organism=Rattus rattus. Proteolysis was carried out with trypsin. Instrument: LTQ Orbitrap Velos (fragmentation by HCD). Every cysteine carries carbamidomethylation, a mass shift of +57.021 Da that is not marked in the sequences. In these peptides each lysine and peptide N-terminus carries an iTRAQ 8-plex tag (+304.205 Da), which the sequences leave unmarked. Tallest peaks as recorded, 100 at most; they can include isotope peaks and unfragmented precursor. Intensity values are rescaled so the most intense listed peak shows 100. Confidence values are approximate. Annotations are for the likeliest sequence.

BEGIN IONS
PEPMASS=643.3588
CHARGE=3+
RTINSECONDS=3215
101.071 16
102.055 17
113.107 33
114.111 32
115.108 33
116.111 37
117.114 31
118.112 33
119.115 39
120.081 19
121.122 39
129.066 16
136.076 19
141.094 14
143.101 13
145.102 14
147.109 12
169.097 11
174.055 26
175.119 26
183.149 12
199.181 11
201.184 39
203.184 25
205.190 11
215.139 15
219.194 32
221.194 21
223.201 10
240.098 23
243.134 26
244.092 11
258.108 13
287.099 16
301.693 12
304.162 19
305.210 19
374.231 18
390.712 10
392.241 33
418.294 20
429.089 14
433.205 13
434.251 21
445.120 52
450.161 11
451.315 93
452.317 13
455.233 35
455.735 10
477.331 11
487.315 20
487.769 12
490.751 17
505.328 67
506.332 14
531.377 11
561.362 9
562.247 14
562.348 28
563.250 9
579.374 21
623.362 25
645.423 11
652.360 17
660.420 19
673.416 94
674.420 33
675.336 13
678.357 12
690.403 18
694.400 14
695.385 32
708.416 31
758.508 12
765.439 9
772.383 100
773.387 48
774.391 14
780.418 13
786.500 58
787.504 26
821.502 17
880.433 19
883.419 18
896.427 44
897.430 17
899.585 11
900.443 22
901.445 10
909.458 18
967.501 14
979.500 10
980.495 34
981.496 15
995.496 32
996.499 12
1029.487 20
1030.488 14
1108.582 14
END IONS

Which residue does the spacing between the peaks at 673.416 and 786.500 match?
Gap: 113.084 | Match: leucine or isoleucine (L/I) | Residue mass: 113.084

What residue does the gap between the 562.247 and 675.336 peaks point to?
The spacing comes out at 113.089. That corresponds to leucine or isoleucine (L/I), residue mass 113.084.

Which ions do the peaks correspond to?
y1 +R (175.12); y2 +E (304.16); y3 +E (433.21); y4 +E (562.25); y5 +L (675.34); y6 +P (772.38); y7 +Q (900.44); y8 +E (1029.49); b1 +S (392.24); b2 +I (505.33); b4 +PA (673.42); b5 +I (786.50); b6 +I (899.59); y7-NH3 (883.42); b2-H2O (487.32); a2 (477.33); a4 (645.42); a5 (758.51); internal PAIIEQ (652.36); Imm-Q (101.07); Imm-E (102.06); intact tag (305.21); tag reporter (113.11); tag reporter (114.11); tag reporter (115.11); tag reporter (116.11); tag reporter (117.11); tag reporter (118.11); tag reporter (119.12); tag reporter (121.12); b2 isotope (506.33); y4 isotope (563.25); b4 isotope (674.42); y6 isotope (773.39); y6 2nd isotope (774.39); b5 isotope (787.50); y7 isotope (901.45); y8 isotope (1030.49)

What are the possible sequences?
SIPAIIEQPLEEER [99%]